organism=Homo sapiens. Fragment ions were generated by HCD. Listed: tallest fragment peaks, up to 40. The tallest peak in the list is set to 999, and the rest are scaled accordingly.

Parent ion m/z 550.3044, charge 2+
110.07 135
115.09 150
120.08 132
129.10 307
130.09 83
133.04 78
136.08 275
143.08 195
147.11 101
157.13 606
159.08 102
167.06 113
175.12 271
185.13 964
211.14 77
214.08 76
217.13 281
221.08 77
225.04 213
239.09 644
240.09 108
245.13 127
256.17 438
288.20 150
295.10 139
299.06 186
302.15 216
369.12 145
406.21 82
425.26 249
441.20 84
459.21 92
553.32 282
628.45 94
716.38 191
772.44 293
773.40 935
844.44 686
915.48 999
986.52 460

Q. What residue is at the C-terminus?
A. It is arginine (R).

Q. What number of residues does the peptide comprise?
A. Its length is 10 residues.

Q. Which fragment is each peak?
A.
* 915.48 = y8
* 185.13 = b2
* 773.40 = y6
* 844.44 = y7
* 157.13 = a2
* 986.52 = y9
* 256.17 = b3
* 553.32 = y4
* 136.08 = immonium Y
* 175.12 = y1
* 425.26 = y3
* 143.08 = internal AA
* 716.38 = y5
* 115.09 = internal AA-CO
* 288.20 = y2
* 110.07 = immonium H

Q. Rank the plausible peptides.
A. IAAAGYQHIR
P(correct): 99%